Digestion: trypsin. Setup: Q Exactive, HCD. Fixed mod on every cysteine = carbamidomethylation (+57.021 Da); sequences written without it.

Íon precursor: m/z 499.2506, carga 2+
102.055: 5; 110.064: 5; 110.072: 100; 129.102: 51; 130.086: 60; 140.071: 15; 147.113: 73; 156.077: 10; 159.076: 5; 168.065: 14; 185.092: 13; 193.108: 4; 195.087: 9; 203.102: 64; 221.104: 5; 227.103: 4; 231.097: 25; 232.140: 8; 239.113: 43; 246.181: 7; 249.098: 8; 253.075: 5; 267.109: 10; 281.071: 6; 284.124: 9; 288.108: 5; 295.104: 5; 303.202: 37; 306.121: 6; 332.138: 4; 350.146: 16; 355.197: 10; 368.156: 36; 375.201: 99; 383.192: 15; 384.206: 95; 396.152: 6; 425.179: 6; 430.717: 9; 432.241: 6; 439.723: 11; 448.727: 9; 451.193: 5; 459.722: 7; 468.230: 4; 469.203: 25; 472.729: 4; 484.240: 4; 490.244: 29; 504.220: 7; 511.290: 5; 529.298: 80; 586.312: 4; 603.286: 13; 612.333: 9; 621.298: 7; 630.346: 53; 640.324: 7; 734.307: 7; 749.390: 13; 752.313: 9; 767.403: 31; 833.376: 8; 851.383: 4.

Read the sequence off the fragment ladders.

Since the precursor at m/z 499.2506 has charge 2+, its neutral mass is 996.487 Da.

y fragments, read from the C-terminus, starting with one water and one proton (19.018):
y1 147.113: +128.095 = K
y2 246.181: +99.068 = V
y3 303.202: +57.021 = G
y4 432.241: +129.039 = E
y5 529.298: +97.057 = P
y6 630.346: +101.048 = T
y7 767.403: +137.057 = H
From the last y ion up to MH+: 230.09 = a gap that could be E + T, or M + V

b ions: N-terminus first, starting mass one proton (1.007):
b2 231.097: +230.090 = a gap that could be E + T, or M + V
b3 368.156: +137.059 = H
b4 469.203: +101.047 = T
b ion 752.313: +283.110 = a gap, left open
b ion 851.383: +99.070 = V
Final b -> MH+ less water: 128.10 = K

Putting the steps together: (230.090 Da)HTPEGVK. This is not a full sequence.

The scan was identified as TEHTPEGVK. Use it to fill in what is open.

Gap 230.090 -> TE (230.090)
Its calculated mass is 996.488 Da, and the precursor gives 996.487.

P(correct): 99%
Peaks accounted for:
| m/z | ion |
|---|---|
| 147.113 | y1 |
| 246.181 | y2 |
| 303.202 | y3 |
| 432.241 | y4 |
| 529.298 | y5 |
| 630.346 | y6 |
| 767.403 | y7 |
| 384.206 | y7^2 |
| 448.727 | y8^2 |
| 231.097 | b2 |
| 368.156 | b3 |
| 469.203 | b4 |
| 752.313 | b7 |
| 851.383 | b8 |
| 129.102 | y1-18 |
| 130.086 | y1-17 |
| 511.290 | y5-18 |
| 612.333 | y6-18 |
| 749.390 | y7-18 |
| 375.201 | y7-18^2 |
| 439.723 | y8-18^2 |
| 350.146 | b3-18 |
| 451.193 | b4-18 |
| 734.307 | b7-18 |
| 833.376 | b8-18 |
| 203.102 | a2 |
| 490.244 | precursor-18^2 |
| 221.104 | int HT-18 |
| 227.103 | int PE |
| 239.113 | int HT |
| 249.098 | int EH-18 |
| 267.109 | int EH |
| 284.124 | int PEG |
| 383.192 | int PEGV |
| 102.055 | imm E |
| 110.072 | imm H |